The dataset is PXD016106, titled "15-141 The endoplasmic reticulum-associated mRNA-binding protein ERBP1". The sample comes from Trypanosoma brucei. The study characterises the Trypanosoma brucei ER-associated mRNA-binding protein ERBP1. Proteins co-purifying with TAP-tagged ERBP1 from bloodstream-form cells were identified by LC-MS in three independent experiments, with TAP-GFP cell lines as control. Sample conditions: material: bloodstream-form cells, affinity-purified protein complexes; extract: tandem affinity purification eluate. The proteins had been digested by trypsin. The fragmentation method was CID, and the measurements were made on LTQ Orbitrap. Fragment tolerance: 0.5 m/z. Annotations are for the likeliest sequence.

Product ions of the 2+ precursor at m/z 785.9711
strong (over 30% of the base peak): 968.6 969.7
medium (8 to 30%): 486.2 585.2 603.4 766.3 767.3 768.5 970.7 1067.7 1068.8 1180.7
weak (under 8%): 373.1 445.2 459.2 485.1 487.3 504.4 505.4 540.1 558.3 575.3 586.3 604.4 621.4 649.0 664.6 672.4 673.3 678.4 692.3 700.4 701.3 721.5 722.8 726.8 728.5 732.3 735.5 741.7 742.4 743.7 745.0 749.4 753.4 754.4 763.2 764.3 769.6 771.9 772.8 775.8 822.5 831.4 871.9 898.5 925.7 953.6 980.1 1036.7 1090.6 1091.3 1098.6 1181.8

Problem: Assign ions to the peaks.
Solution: 486.2 -> b5-H2O; 487.3 -> b5-H2O iso1; 504.4 -> b5; 505.4 -> b5 iso1; 575.3 -> a6; 585.2 -> b6-H2O; 603.4 -> b6; 604.4 -> b6 iso1; 672.4 -> a7; 673.3 -> y5; 700.4 -> b7; 701.3 -> b7 iso1; 735.5 -> y13 2+; 898.5 -> b9; 968.6 -> y8; 969.7 -> y8 iso1; 1067.7 -> y9; 1068.8 -> y9 iso1; 1180.7 -> y10; 1181.8 -> y10 iso1

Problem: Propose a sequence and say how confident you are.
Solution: TAAFLVPVVHYILK
Conf.: 99%
Also possible: -

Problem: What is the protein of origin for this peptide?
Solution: Probable eukaryotic initiation factor 4A (Tb09.211.3510, Q38DF6), residues 340 to 353.

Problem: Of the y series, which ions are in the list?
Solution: y5, y8, y9, y10 and y13.